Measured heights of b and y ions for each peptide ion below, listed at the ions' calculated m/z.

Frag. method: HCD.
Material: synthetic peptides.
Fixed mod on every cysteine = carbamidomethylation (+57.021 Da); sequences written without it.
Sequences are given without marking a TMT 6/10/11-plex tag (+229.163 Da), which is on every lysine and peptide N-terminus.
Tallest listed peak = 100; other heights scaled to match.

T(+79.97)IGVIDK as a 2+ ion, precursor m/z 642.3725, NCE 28
376.276: 100 y1; 411.184: 64 b1; 491.303: 28 y2; 524.268: 13 b2; 581.290: 9 b3;
604.387: 43 y3; 680.358: 19 b4; 703.455: 11 y4; 760.477: 59 y5; 793.442: 10 b5;
873.561: 50 y6; 908.469: 23 b6

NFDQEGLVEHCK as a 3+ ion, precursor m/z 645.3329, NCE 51
337.186: 3 y3++; 344.213: 50 b1; 376.276: 28 y1; 491.282: 28 b2; 536.306: 47 y2;
606.308: 100 b3; 673.365: 7 y3; 734.367: 30 b4; 802.408: 2 y4; 863.410: 18 b5;
920.431: 27 b6; 1033.515: 3 b7

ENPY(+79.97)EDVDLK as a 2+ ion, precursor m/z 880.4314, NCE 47
359.213: 100 b1; 376.276: 48 y1; 473.256: 60 b2; 474.266: 16 y6++; 489.360: 51 y2;
570.308: 7 b3; 604.387: 12 y3; 703.455: 8 y4; 818.482: 2 y5; 947.525: 2 y6;
1057.408: 5 b6

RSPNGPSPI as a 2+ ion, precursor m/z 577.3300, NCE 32
229.155: 100 y2; 371.214: 17 b5++; 386.271: 7 b1; 419.740: 17 b6++; 463.256: 47 b7++;
470.261: 10 y5; 511.783: 11 b8++; 681.357: 15 y7; 684.399: 10 b4; 741.421: 8 b5;
925.505: 30 b7

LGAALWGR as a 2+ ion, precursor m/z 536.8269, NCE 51
175.119: 49 y1; 232.140: 14 y2; 337.193: 2 y6++; 343.254: 19 b1; 400.276: 39 b2;
418.220: 9 y3; 471.313: 100 b3; 531.304: 5 y4; 542.350: 66 b4; 602.341: 3 y5;
655.434: 7 b5; 673.378: 2 y6; 730.399: 7 y7

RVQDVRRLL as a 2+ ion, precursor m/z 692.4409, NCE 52
132.102: 9 y1; 245.186: 15 y2; 328.732: 29 y5++; 364.716: 66 b4++; 386.271: 69 b1;
401.287: 71 y3; 485.340: 18 b2; 613.398: 22 b3; 656.457: 71 y5; 728.425: 100 b4;
827.494: 16 b5

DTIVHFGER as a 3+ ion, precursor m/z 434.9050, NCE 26
175.119: 12 y1; 304.162: 1 y2; 323.159: 67 y5++; 345.197: 6 b1; 361.183: 32 y3;
372.693: 11 y6++; 398.232: 37 b5++; 446.245: 32 b2; 471.766: 4 b6++; 479.759: 4 y8++;
500.277: 3 b7++; 508.251: 100 y4; 559.329: 77 b3; 564.798: 5 b8++; 645.310: 54 y5;
658.397: 96 b4; 744.379: 10 y6; 795.456: 2 b5

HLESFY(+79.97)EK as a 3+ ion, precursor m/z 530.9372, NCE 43
184.118: 8 b1++; 240.660: 4 b2++; 305.182: 19 b3++; 348.698: 16 b4++; 367.229: 100 b1;
376.276: 52 y1; 448.212: 4 y4++; 480.313: 32 b2; 505.318: 48 y2; 609.356: 29 b3;
696.388: 15 b4; 748.348: 33 y3; 843.456: 2 b5; 895.416: 4 y4; 982.448: 3 y5

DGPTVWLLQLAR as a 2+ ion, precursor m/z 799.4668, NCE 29
175.119: 49 y1; 246.156: 6 y2; 345.197: 100 b1; 359.240: 8 y3; 402.219: 27 b2;
487.299: 9 y4; 600.319: 7 b4; 600.383: 9 y5; 699.387: 55 b5; 713.467: 16 y6;
885.467: 38 b6; 899.546: 42 y7; 998.551: 35 b7; 1111.635: 26 b8; 1196.715: 29 y10;
1239.693: 17 b9; 1253.736: 87 y11; 1352.778: 10 b10; 1423.815: 16 b11

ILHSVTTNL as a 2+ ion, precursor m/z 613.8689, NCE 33
132.102: 4 y1; 246.145: 31 y2; 340.718: 100 b4++; 343.254: 12 b1; 347.193: 10 y3;
386.203: 2 y7++; 390.252: 47 b5++; 440.776: 49 b6++; 448.240: 7 y4; 456.338: 28 b2;
491.300: 16 b7++; 548.322: 22 b8++; 593.397: 31 b3; 680.429: 24 b4; 779.498: 21 b5;
880.545: 9 b6; 981.593: 2 b7

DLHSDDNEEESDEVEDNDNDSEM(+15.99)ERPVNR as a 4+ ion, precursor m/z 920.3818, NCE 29
175.119: 7 y1; 289.162: 3 y2; 298.174: 15 b3++; 321.196: 5 y5++; 341.690: 14 b4++;
345.197: 21 b1; 399.203: 25 b5++; 456.717: 45 b6++; 458.281: 20 b2; 459.235: 3 y7++;
485.283: 17 y4; 513.738: 58 b7++; 567.272: 25 y9++; 578.259: 100 b8++; 595.340: 35 b3;
624.786: 3 y10++; 641.384: 4 y5; 642.781: 93 b9++; 681.807: 23 y11++; 707.302: 58 b10++;
739.320: 6 y12++; 750.818: 17 b11++; 796.342: 41 y13++; 797.399: 11 b5; 808.331: 43 b12++;
853.855: 36 y14++; 872.853: 49 b13++; 912.426: 20 b6; 918.377: 62 y15++; 922.387: 10 b14++;
967.911: 37 y16++; 986.908: 5 b15++; 1026.469: 11 b7; 1032.432: 26 y17++; 1044.422: 5 b16++;
1089.946: 34 y18++; 1133.462: 52 y19++; 1155.512: 16 b8; 1197.983: 37 y20++; 1262.504: 20 y21++;
1284.554: 14 b9; 1327.026: 6 y22++; 1384.047: 5 y23++; 1413.597: 5 b10; 1441.560: 6 y24++

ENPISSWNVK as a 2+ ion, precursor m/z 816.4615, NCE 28
359.213: 62 b1; 376.276: 75 y1; 473.256: 100 b2; 475.344: 23 y2; 570.308: 12 b3;
580.337: 8 y8++; 589.387: 27 y3; 637.359: 7 y9++; 683.393: 39 b4; 770.425: 25 b5;
775.466: 23 y4; 857.457: 16 b6; 862.498: 27 y5; 949.530: 41 y6; 1043.536: 8 b7;
1062.615: 3 y7; 1157.579: 13 b8; 1159.667: 46 y8; 1256.647: 18 b9; 1273.710: 17 y9